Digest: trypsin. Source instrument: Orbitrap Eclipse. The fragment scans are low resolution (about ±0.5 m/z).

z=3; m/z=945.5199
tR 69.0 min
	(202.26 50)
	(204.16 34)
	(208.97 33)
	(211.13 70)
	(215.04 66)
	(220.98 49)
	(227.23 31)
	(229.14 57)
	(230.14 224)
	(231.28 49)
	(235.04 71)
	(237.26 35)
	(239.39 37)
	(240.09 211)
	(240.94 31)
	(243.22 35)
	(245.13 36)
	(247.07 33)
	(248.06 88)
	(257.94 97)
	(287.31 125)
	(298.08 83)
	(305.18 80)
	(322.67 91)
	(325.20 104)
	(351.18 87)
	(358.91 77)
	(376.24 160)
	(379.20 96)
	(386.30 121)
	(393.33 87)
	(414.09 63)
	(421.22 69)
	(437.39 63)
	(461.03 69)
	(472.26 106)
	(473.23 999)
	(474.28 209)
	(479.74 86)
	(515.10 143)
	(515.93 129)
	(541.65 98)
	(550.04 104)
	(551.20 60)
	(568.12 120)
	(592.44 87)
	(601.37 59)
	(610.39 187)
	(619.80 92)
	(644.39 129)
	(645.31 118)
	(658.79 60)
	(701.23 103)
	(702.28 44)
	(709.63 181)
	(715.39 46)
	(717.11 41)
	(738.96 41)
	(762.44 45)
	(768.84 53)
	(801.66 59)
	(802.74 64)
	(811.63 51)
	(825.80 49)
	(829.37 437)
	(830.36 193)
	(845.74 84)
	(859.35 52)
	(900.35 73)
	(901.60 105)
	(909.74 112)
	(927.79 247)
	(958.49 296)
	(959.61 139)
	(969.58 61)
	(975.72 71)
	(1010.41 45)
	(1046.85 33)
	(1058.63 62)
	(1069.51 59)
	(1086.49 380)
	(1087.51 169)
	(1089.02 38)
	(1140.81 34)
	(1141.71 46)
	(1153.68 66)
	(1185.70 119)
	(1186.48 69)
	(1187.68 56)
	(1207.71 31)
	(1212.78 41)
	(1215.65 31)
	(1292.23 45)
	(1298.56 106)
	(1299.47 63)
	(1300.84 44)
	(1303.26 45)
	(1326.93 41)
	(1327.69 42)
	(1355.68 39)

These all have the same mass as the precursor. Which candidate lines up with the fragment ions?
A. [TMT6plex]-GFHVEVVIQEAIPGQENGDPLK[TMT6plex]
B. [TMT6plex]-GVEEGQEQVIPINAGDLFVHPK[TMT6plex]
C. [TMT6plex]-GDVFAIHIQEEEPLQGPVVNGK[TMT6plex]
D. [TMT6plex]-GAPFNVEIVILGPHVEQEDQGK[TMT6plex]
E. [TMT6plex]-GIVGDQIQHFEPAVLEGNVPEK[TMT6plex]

Chosen: B ([TMT6plex]-GVEEGQEQVIPINAGDLFVHPK[TMT6plex]). Per candidate, the matched b and y ions number 7 for A, 21 for B, 7 for C, 4 for D and 7 for E.

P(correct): 99%
What each peak is:
287.31 b1
376.24 y1
386.30 b2
473.23 y2
474.28 y2 iso1
592.44 y3-H2O
610.39 y3
644.39 b4
701.23 b5
702.28 b5 iso1
709.63 y4
829.37 b6
830.36 b6 iso1
958.49 b7
959.61 b7 iso1
969.58 y6
1069.51 b8-NH3
1086.49 b8
1087.51 b8 iso1
1141.71 y8
1185.70 b9
1212.78 y9
1298.56 b10
1299.47 b10 iso1
1326.93 y10